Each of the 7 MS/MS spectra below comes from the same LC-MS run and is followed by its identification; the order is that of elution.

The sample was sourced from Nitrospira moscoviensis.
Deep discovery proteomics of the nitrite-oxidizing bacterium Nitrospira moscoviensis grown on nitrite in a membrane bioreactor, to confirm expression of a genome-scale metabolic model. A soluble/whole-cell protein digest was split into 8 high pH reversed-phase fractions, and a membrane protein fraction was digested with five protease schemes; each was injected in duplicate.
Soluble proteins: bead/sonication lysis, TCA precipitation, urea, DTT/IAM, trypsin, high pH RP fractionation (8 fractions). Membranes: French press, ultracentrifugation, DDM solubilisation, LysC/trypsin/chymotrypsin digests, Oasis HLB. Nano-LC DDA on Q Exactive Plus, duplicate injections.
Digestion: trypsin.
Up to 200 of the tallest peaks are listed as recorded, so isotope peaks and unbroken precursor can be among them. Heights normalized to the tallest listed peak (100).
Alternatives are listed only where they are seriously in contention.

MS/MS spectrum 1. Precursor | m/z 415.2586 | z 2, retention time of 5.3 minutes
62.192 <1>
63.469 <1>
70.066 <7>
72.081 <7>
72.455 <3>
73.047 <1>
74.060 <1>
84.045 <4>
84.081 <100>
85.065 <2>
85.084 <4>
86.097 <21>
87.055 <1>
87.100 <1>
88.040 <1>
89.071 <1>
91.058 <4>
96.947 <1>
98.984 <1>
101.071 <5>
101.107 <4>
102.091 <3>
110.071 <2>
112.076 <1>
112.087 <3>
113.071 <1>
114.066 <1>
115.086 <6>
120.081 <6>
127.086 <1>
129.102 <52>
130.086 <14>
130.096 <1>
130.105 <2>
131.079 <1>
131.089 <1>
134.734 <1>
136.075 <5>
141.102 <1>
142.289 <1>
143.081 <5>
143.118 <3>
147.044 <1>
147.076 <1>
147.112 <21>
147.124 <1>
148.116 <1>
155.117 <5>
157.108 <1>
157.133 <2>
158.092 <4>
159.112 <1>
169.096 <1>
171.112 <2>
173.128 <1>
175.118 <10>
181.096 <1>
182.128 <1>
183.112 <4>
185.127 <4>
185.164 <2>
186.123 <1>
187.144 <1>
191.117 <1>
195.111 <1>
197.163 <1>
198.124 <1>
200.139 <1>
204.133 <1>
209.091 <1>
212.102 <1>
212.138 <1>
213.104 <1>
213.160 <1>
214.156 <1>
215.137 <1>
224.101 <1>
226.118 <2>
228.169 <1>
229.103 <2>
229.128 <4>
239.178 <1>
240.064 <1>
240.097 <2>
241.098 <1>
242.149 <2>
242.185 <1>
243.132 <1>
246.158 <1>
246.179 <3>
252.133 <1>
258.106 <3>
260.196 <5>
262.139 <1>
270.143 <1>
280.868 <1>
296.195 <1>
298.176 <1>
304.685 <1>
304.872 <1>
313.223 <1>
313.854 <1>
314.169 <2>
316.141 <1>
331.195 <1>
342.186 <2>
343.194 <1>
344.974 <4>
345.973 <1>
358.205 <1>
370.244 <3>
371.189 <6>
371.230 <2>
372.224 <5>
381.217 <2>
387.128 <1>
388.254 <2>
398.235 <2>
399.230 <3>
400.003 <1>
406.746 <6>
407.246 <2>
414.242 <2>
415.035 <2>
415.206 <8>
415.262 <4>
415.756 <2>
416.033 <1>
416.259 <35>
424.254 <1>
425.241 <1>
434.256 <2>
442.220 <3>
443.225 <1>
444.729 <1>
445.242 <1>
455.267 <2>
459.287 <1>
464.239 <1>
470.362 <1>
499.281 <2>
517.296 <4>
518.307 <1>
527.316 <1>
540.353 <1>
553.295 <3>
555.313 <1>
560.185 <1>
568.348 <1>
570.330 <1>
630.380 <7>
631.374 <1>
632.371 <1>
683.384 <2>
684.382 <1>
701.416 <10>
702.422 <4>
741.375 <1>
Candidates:
#1 KALEQLK (prob. 0.99)
Mass error: -5.1 ppm
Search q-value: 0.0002
Source protein: Putative Murein hydrolase EnvC (NITMOv2_3559, A0A0K2GG90)
Residues the ladder does not order: none
Peak annotations: 147.112 (y1 +K); 260.196 (y2 +L); 388.254 (y3 +Q); 517.296 (y4 +E); 630.380 (y5 +L); 701.416 (y6 +A); 200.139 (b2 +KA); 313.223 (b3 +L); 129.102 (y1-H2O); 130.086 (y1-NH3); 242.185 (y2-H2O); 370.244 (y3-H2O); 371.230 (y3-NH3); 499.281 (y4-H2O); 182.128 (b2-H2O); 183.112 (b2-NH3); 296.195 (b3-NH3); 424.254 (b4-H2O); 425.241 (b4-NH3); 553.295 (b5-NH3); 101.107 (a1); 406.746 (precursor-NH3++); 415.262 (precursor++); 314.169 (internal ALE); 371.189 (internal LEQ); 84.045 (Imm-E-H2O); 84.081 (Imm-K-NH3); 86.097 (Imm-L/I); 101.071 (Imm-Q); 85.084 (Imm-K-NH3 iso1); 87.100 (Imm-L/I iso1); 130.105 (y1-H2O iso1); 148.116 (y1 iso1); 407.246 (precursor-NH3++ iso1); 702.422 (y6 iso1)

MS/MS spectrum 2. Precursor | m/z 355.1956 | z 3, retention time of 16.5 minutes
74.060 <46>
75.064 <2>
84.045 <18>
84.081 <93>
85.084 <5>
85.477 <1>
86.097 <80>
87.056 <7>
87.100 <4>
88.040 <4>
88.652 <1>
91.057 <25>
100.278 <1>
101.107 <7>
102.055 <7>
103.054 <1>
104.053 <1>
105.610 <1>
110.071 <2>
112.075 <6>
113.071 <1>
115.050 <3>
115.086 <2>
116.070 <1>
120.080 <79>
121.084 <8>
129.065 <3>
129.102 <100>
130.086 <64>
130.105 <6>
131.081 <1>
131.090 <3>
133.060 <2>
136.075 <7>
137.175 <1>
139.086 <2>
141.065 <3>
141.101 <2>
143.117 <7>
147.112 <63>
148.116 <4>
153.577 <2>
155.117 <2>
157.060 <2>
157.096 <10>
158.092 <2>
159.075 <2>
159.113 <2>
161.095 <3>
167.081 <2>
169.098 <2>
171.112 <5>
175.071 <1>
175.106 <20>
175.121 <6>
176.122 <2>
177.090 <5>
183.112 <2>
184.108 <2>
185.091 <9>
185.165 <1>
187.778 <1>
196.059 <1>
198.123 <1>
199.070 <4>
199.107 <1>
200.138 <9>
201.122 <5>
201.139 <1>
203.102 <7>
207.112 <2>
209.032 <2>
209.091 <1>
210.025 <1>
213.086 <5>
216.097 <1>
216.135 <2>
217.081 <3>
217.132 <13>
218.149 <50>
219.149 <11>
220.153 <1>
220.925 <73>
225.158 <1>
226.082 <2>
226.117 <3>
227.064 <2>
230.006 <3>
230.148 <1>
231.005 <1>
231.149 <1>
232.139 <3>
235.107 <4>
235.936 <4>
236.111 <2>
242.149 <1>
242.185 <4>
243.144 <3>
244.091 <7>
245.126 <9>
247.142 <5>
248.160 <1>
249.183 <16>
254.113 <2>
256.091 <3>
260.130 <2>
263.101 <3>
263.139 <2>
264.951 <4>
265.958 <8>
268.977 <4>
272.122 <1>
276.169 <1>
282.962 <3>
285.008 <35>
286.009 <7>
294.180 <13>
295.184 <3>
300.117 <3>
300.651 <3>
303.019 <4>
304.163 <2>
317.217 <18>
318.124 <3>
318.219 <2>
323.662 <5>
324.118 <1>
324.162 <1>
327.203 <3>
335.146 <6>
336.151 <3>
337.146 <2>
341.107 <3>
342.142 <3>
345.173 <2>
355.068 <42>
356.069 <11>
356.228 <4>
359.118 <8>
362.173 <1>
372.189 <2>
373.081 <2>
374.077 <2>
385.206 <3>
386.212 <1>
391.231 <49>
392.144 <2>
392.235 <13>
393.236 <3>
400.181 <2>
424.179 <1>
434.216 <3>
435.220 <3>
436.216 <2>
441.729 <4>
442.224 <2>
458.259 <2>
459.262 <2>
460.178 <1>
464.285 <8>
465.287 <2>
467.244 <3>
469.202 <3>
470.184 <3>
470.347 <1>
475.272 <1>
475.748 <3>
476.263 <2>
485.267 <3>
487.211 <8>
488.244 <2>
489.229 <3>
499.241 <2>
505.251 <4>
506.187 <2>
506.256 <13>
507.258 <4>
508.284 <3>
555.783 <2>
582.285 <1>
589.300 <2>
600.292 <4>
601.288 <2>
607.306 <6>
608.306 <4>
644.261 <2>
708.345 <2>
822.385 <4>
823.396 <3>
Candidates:
#1 LKNEDFVAK (prob. 0.99)
Mass error: -5.6 ppm
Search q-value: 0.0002
Source protein: Valine--tRNA ligase (valS, A0A0K2GDE5)
Residues the ladder does not order: none
Peak annotations: 147.112 (y1 +K); 74.060 (y1++); 218.149 (y2 +A); 317.217 (y3 +V); 159.113 (y3++); 464.285 (y4 +F); 708.345 (y6 +ED); 822.385 (y7 +N); 475.748 (y8++ +K); 242.185 (b2 +LK); 485.267 (b4 +NE); 600.292 (b5 +D); 300.651 (b5++); 129.102 (y1-H2O); 130.086 (y1-NH3); 200.138 (y2-H2O); 201.122 (y2-NH3); 225.158 (b2-NH3); 582.285 (b5-H2O); 341.107 (internal NED-H2O); 359.118 (internal NED); 372.189 (internal KNE); 392.144 (internal EDF); 487.211 (internal KNED); 506.187 (internal NEDF); 84.045 (Imm-E-H2O); 84.081 (Imm-K-NH3); 86.097 (Imm-L/I); 87.056 (Imm-N); 88.040 (Imm-D); 101.107 (Imm-K); 102.055 (Imm-E); 120.080 (Imm-F); 85.084 (Imm-K-NH3 iso1); 87.100 (Imm-L/I iso1); 121.084 (Imm-F iso1); 130.105 (y1-H2O iso1); 131.090 (y1-NH3 iso1); 148.116 (y1 iso1); 201.139 (y2-H2O iso1); 318.219 (y3 iso1); 465.287 (y4 iso1)

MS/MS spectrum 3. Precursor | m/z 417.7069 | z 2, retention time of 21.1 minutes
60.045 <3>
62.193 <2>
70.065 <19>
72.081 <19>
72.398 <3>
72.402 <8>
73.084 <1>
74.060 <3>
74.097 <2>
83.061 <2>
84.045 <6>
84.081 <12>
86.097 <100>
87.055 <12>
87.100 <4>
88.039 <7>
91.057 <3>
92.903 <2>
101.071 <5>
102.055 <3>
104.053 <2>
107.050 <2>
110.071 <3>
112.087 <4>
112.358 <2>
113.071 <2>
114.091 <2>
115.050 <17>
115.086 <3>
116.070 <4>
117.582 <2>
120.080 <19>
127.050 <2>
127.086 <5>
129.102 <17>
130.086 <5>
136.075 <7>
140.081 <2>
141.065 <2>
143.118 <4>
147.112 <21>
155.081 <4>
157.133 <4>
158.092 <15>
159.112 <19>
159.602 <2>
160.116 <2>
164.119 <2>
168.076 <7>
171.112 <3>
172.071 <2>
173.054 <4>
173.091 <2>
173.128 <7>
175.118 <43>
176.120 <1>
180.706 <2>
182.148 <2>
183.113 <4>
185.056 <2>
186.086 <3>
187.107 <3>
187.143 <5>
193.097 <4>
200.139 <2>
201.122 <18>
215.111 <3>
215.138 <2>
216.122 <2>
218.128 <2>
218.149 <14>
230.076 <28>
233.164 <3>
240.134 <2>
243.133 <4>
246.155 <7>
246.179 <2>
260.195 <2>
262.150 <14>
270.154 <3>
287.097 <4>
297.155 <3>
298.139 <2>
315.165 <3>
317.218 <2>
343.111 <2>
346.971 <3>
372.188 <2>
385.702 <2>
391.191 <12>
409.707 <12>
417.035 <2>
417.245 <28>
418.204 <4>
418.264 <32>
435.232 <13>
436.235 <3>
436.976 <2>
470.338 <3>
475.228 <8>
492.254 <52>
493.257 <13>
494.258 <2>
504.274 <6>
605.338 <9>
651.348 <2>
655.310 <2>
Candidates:
#1 GGDLGPYR (prob. 0.95)
Mass error: -4.7 ppm
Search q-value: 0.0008
Source protein: peptidylprolyl isomerase (NITMOv2_4628, A0A0K2GJH1)
Residues the ladder does not order: P6-Y7
Peak annotations: 175.118 (y1 +R); 435.232 (y3 +PY); 492.254 (y4 +G); 605.338 (y5 +L); 115.050 (b2 +GG); 230.076 (b3 +D); 158.092 (y1-NH3); 475.228 (y4-NH3); 87.055 (a2); 127.086 (internal GP-CO); 143.118 (internal LG-CO); 155.081 (internal GP); 171.112 (internal LG); 173.054 (internal GD); 70.065 (Imm-P); 86.097 (Imm-L/I); 88.039 (Imm-D); 112.087 (Imm-R-NH3); 136.075 (Imm-Y); 87.100 (Imm-L/I iso1); 176.120 (y1 iso1); 436.235 (y3 iso1); 493.257 (y4 iso1); 494.258 (y4 iso2)

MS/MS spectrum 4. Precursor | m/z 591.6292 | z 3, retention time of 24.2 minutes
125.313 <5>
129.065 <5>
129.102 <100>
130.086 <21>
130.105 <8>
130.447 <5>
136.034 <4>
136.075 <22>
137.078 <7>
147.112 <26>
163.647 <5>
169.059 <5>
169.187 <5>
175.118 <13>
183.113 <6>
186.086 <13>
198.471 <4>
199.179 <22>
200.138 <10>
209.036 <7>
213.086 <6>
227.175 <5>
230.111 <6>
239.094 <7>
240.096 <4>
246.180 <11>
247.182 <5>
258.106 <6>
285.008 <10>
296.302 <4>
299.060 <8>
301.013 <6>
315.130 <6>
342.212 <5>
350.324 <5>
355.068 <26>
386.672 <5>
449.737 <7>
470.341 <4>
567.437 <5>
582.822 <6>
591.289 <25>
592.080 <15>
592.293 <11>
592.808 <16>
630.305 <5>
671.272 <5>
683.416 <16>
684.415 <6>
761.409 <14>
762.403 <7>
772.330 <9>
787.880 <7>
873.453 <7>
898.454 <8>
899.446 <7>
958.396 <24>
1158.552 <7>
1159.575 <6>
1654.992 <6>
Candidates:
#1 AKGQETPYHGTDELVK (prob. 0.90)
Mass error: -4.7 ppm
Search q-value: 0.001
Source protein: DNA gyrase subunit B (gyrB, A0A0K2G792)
Residues the ladder does not order: A1-K2, G3-E5, P7-Y8, G10-L14
Peak annotations: 147.112 (y1 +K); 246.180 (y2 +V); 761.409 (y7); 898.454 (y8 +H); 449.737 (y8++); 1158.552 (y10 +PY); 630.305 (y11++ +T); 200.138 (b2 +AK); 129.102 (y1-H2O); 130.086 (y1-NH3); 183.113 (b2-NH3); 315.130 (internal GQE); 671.272 (internal PYHGTD); 136.075 (Imm-Y); 130.105 (y1-H2O iso1); 247.182 (y2 iso1)

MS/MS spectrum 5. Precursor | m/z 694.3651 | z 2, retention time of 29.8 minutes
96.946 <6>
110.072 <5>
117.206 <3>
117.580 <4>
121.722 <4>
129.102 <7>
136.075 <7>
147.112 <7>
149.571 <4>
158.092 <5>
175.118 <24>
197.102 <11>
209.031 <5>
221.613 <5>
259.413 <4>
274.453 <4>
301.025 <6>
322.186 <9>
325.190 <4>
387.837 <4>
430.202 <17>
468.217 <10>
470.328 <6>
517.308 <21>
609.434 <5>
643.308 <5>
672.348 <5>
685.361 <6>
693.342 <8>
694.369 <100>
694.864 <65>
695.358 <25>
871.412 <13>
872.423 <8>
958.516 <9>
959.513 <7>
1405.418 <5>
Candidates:
#1 GRTDAAALDQTIR (prob. 0.90)
Mass error: -4.2 ppm
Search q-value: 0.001
Source protein: Response regulatory domain-containing protein (NITMOv2_2694, A0A0K2GDS0)
Residues the ladder does not order: G1-D4, L8-D9, Q10-I12
Peak annotations: 175.118 (y1 +R); 517.308 (y4 +QTI); 958.516 (y9); 430.202 (b4); 643.308 (b7 +AAA); 871.412 (b9 +LD); 158.092 (y1-NH3); 197.102 (b2-NH3); 685.361 (precursor-H2O++); 872.423 (b9 iso1); 959.513 (y9 iso1)

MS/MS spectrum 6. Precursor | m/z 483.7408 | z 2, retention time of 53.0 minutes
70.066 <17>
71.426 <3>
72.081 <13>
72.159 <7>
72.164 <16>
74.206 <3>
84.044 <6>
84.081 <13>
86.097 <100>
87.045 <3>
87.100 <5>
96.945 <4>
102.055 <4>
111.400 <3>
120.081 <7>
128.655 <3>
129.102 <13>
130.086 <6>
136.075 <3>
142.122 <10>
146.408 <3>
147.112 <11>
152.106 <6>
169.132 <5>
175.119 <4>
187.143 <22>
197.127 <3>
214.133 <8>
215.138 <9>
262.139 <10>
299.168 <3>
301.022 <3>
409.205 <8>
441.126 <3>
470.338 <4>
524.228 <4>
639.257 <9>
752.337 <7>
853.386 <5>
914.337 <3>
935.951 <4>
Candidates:
#1 LTIDDFDK (prob. 0.99)
Mass error: -3.6 ppm
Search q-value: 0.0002
Source protein: Dihydroxy-acid dehydratase (ilvD, A0A0K2GGT9)
Residues the ladder does not order: none
Peak annotations: 147.112 (y1 +K); 262.139 (y2 +D); 409.205 (y3 +F); 524.228 (y4 +D); 639.257 (y5 +D); 752.337 (y6 +I); 853.386 (y7 +T); 215.138 (b2 +LT); 129.102 (y1-H2O); 130.086 (y1-NH3); 197.127 (b2-H2O); 187.143 (a2); 84.081 (Imm-K-NH3); 86.097 (Imm-L/I); 120.081 (Imm-F); 87.100 (Imm-L/I iso1)

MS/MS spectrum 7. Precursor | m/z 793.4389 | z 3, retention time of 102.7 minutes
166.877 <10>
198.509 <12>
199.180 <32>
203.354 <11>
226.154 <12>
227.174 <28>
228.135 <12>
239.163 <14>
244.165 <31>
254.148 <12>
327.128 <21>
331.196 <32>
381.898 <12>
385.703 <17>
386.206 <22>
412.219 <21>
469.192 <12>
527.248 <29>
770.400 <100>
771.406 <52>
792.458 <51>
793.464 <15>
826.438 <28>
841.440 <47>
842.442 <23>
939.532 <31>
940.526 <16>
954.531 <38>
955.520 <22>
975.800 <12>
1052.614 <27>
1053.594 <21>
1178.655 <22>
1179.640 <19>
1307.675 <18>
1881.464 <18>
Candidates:
#1 LLLDTHVFLWSVLAPDNLSPK (prob. 0.90)
Mass error: -4.1 ppm
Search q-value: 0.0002
Source protein: PIN domain-containing protein (NITMOv2_4423, A0A0K2GIK8)
Residues the ladder does not order: L3-F8, W10-S11, P15-L18, P20-K21
Peak annotations: 244.165 (y2 +PK); 331.196 (y3 +S); 770.400 (y7); 385.703 (y7++); 841.440 (y8 +A); 954.531 (y9 +L); 1053.594 (y10 +V); 227.174 (b2 +LL); 939.532 (b8); 1052.614 (b9 +L); 226.154 (y2-H2O); 412.219 (y8-H2O++); 199.180 (a2); 228.135 (internal NL); 327.128 (internal PDN); 527.248 (internal PDNLS); 771.406 (y7 iso1); 842.442 (y8 iso1)